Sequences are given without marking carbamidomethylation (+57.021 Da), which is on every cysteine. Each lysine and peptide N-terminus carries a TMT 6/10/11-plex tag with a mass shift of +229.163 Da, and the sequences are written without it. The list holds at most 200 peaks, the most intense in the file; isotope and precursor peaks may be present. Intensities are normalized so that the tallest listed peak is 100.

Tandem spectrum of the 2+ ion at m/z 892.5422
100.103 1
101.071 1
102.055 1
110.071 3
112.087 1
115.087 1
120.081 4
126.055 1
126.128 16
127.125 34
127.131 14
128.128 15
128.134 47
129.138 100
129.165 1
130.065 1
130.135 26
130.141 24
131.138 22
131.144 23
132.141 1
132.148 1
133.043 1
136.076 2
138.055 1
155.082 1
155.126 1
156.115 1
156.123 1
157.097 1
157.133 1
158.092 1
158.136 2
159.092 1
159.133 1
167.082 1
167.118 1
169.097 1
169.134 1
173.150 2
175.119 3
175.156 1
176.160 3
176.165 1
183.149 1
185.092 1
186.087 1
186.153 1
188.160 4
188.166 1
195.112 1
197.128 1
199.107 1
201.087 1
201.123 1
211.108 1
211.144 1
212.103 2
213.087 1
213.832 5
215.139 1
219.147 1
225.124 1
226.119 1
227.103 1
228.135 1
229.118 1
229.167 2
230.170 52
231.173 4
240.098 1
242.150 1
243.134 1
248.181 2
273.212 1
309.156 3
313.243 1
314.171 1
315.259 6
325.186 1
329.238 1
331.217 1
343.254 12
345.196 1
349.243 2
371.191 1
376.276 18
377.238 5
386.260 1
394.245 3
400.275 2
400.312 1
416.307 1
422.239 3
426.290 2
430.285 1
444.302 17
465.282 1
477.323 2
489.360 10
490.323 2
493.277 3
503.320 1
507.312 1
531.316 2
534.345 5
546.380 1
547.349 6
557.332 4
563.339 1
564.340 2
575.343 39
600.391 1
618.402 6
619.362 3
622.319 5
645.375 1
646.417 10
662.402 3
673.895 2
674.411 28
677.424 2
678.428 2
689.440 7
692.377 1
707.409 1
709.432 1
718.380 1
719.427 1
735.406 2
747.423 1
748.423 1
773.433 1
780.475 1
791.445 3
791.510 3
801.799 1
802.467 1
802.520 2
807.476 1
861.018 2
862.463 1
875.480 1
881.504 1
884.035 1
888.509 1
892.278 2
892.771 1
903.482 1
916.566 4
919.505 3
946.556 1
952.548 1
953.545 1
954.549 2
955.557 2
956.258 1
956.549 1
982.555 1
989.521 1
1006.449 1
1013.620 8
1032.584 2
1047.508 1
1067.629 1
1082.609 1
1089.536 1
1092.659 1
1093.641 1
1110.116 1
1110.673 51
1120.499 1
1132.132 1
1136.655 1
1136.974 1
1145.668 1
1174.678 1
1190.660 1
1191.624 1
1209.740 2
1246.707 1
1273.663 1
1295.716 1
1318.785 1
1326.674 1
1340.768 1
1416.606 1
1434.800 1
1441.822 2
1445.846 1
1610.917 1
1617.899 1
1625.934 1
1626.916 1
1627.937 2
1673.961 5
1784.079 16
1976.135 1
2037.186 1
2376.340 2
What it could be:
1) LTMVPPNIAELK | very strong, 99%
Modified residues: only the fixed ones
Formula: C76[13C]8H144N16[15N]2O21S
Matched intensity: 80%
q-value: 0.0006
Taxon: Homo sapiens
Measured neutral mass: 1783.070 Da
Fragment assignments:
* 376.276 = y1
* 489.360 = y2
* 618.402 = y3
* 689.440 = y4
* 802.520 = y5
* 916.566 = y6
* 1013.620 = y7
* 507.312 = y7 2+
* 1110.673 = y8
* 1209.740 = y9
* 1441.822 = y11
* 343.254 = b1
* 444.302 = b2
* 575.343 = b3
* 674.411 = b4
* 982.555 = b7
* 1295.716 = b10
* 600.391 = y3-H2O
* 1092.659 = y8-H2O
* 1093.641 = y8-NH3
* 426.290 = b2-H2O
* 557.332 = b3-H2O
* 315.259 = a1
* 416.307 = a2
* 547.349 = a3
* 646.417 = a4
* 884.035 = p-NH3 2+
* 1784.079 = p
* 167.118 = internal PP-CO
* 169.134 = internal VP-CO
* 195.112 = internal PP
* 197.128 = internal VP
* 201.087 = internal AE
* 212.103 = internal PN
* 215.139 = internal EL-CO
* 225.124 = internal EL-H2O
* 228.135 = internal NI
* 243.134 = internal EL
* 309.156 = internal PPN
* 314.171 = internal IAE
* 325.186 = internal PNI
* 422.239 = internal PPNI
* 493.277 = internal PPNIA
* 622.319 = internal PPNIAE
* 102.055 = Imm-E
* 230.170 = cleaved tag
* 126.128 = tag reporter
* 127.125 = tag reporter
* 127.131 = tag reporter
* 128.128 = tag reporter
* 128.134 = tag reporter
* 129.138 = tag reporter
* 130.135 = tag reporter
* 130.141 = tag reporter
* 131.138 = tag reporter
* 131.144 = tag reporter
* 132.141 = tag reporter 13C
* 132.148 = tag reporter 13C
* 231.173 = cleaved tag 13C

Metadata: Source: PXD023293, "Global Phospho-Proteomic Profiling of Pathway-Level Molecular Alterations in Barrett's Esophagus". The sample under study is from Homo sapiens. Sample conditions: material: esophageal biopsy; multiplexed: Barrett's esophagus, paired adjacent normal and non-Barrett's control biopsies. Proteolysis: trypsin. Instrument for these spectra: Q Exactive HF-X. Peaks come from MaxQuant's processed lists, in which most multiply charged fragments are given as 1+.